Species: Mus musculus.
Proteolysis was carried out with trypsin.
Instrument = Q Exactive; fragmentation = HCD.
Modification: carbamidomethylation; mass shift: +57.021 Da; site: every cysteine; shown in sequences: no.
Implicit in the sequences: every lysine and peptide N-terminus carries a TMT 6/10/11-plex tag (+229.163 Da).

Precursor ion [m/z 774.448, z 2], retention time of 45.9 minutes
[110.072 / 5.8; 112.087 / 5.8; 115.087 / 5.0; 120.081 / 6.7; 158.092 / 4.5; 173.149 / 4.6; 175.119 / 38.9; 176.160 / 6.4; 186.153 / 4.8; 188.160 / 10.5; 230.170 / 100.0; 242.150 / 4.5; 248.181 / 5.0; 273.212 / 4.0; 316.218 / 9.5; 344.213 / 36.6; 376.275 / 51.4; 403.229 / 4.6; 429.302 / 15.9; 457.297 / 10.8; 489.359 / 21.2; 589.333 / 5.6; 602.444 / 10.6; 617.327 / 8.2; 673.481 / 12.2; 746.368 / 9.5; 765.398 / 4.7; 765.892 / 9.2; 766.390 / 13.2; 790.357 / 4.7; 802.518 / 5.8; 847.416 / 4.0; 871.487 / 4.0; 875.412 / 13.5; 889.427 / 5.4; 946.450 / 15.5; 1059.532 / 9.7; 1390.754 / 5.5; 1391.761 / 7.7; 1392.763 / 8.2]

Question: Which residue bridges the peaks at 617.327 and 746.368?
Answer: The spacing of 129.041 matches glutamate (E), whose residue mass is 129.043.

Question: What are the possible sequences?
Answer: NLCEEALLK
Conf.: 0.99

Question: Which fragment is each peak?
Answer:
  230.170 intact tag
  316.218 a1
  344.213 b1
  376.275 y1
  429.302 a2
  457.297 b2
  489.359 y2
  589.333 a3
  602.444 y3
  617.327 b3
  673.481 y4
  746.368 b4
  802.518 y5
  847.416 a5
  875.412 b5
  946.450 b6
  1059.532 b7